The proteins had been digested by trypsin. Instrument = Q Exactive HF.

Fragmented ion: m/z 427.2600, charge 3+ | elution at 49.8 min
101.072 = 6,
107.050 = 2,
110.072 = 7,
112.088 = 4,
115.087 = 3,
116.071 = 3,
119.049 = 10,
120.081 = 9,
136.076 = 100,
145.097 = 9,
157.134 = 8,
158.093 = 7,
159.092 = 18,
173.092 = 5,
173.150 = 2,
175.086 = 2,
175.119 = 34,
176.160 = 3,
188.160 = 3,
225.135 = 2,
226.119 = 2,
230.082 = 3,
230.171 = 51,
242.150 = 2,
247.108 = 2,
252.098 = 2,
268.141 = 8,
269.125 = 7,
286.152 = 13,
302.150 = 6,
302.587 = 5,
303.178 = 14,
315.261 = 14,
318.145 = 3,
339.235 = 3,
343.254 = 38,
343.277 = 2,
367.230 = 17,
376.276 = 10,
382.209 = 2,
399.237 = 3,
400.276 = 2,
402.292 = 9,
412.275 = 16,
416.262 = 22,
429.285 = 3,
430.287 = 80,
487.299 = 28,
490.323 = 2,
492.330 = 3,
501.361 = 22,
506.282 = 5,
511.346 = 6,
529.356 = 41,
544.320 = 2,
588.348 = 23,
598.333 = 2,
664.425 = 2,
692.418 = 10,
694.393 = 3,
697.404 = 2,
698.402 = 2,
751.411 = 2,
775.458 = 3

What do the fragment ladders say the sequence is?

At charge 3+, a precursor m/z of 427.2600 gives a neutral mass of 1278.758 Da.

Starting from water plus a proton (19.018), the y series reads from the C-terminus:
y1 175.119: +156.101 = R
y2 303.178: +128.059 = Q
y3 416.262: +113.084 = L/I
y4 487.299: +71.037 = A
y5 588.348: +101.049 = T
y6 751.411: +163.063 = Y
From the last y ion to the whole peptide (MH+): 528.35 = an unassigned stretch

b ladder as read from the N-terminus, with a proton (1.007) as the base:
b1 343.254: +342.247 = L/I with the terminal +229.16
b2 430.287: +87.033 = S
b3 529.356: +99.069 = V
b4 692.418: +163.062 = Y

[TMT6plex]-LSVYTALQR, calculated mass 1278.750 Da, is the peptide that was matched. Telling L from I takes more than these masses.

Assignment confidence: very strong, 99%
Explained peaks: y1 175.119, y2 303.178, y3 416.262, y4 487.299, y5 588.348, y6 751.411, b1 343.254, b2 430.287, b3 529.356, b4 692.418, y1-17 158.093, y2-17 286.152, y3-17 399.237, b2-18 412.275, b3-18 511.346, b5-18 775.458, a1 315.261, a2 402.292, a3 501.361, a4 664.425, int TA-28 145.097, int TA 173.092, int LQ 242.150, immonium Q 101.072, immonium R-17 112.088, immonium Y 136.076, cleaved tag 230.171